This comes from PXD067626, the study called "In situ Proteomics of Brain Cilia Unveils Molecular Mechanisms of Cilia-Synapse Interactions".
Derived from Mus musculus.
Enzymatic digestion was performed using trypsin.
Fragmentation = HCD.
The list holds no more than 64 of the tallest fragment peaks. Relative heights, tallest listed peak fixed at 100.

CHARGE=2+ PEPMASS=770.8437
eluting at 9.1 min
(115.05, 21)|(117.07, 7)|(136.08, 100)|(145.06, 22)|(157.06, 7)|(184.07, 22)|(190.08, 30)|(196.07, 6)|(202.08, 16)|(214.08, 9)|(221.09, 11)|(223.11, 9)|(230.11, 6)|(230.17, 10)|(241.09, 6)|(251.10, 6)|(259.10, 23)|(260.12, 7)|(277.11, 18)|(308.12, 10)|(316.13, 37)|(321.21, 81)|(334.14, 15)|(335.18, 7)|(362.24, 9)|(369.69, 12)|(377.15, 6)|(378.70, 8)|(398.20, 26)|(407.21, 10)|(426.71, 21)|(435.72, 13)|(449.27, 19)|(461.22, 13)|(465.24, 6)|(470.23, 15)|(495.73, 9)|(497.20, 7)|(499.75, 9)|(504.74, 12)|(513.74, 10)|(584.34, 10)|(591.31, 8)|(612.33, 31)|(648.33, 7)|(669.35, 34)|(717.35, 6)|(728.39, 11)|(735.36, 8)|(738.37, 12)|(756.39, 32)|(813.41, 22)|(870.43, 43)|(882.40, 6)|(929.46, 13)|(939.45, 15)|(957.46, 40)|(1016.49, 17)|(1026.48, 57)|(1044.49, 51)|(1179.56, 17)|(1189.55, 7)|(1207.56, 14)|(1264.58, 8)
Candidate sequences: {"[TMTpro]-GSYGSGGSSYGSGGG": 0.99}
Theoretical neutral mass: 1539.6762 Da | Matched intensity: 70% | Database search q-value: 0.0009 | Protein match: Keratin, type II cytoskeletal 1 (KRT1, P04264) | Specificity: one end was not made by the enzyme
Ion assignments:
(115.05, 21) y(2)-H2O|(117.07, 7) int. GS-CO|(136.08, 100) immonium Y|(145.06, 22) int. GS|(157.06, 7) none|(184.07, 22) int. GSG-H2O|(190.08, 30) y(3)|(196.07, 6) none|(202.08, 16) int. GSG|(214.08, 9) none|(221.09, 11) int. YG|(223.11, 9) int. SY-CO|(230.11, 6) none|(230.17, 10) none|(241.09, 6) none|(251.10, 6) int. SY|(259.10, 23) y(4)-H2O|(260.12, 7) none|(277.11, 18) y(4)|(308.12, 10) int. SYG|(316.13, 37) y(5)-H2O|(321.21, 81) none|(334.14, 15) y(5)|(335.18, 7) none|(362.24, 9) b(1)|(369.69, 12) none|(377.15, 6) none|(378.70, 8) none|(398.20, 26) none|(407.21, 10) none|(426.71, 21) none|(435.72, 13) none|(449.27, 19) b(2)|(461.22, 13) none|(465.24, 6) none|(470.23, 15) none|(495.73, 9) none|(497.20, 7) y(6)|(499.75, 9) none|(504.74, 12) none|(513.74, 10) none|(584.34, 10) a(3)|(591.31, 8) none|(612.33, 31) b(3)|(648.33, 7) none|(669.35, 34) b(4)|(717.35, 6) none|(728.39, 11) a(5)|(735.36, 8) none|(738.37, 12) b(5)-H2O|(756.39, 32) b(5)|(813.41, 22) b(6)|(870.43, 43) b(7)|(882.40, 6) none|(929.46, 13) a(8)|(939.45, 15) b(8)-H2O|(957.46, 40) b(8)|(1016.49, 17) a(9)|(1026.48, 57) b(9)-H2O|(1044.49, 51) b(9)|(1179.56, 17) a(10)|(1189.55, 7) b(10)-H2O|(1207.56, 14) b(10)|(1264.58, 8) b(11)